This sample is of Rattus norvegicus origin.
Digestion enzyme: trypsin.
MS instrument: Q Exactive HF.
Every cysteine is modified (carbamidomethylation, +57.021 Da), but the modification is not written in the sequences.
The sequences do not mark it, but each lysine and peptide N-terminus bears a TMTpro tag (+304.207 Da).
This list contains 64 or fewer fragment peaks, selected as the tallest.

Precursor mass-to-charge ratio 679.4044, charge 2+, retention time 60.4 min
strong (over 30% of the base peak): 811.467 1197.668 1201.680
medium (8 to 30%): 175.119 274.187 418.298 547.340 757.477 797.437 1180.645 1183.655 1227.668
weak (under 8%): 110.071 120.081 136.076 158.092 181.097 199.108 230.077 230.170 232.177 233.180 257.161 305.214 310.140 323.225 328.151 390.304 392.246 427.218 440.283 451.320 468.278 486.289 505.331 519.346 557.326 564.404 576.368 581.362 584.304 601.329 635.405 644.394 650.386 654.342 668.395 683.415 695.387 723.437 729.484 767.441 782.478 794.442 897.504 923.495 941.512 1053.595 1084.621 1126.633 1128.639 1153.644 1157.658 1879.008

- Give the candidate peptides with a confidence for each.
  LEPIPTEVR
Chance of being right: 0.99

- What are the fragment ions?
  158.092: y1-NH3+, 175.119: y1+, 257.161: y2-NH3+, 274.187: y2+, 305.214: tag ion, 310.140: internal PTE-H2O, 328.151: internal PTE, 390.304: a1+, 418.298: b1+, 427.218: internal PTEV, 519.346: a2+, 547.340: b2+, 584.304: y5-NH3+, 601.329: y5+, 644.394: b3+, 729.484: a4+, 757.477: b4+, 794.442: y7-NH3+, 811.467: y7+, 1084.621: b7+

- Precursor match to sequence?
  The computed m/z is 679.4042; the error is therefore +0.4 ppm.

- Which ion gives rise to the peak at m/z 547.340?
  The m/z 547.340 peak is b2+, meaning the first 2 residues (LE), charge 1+.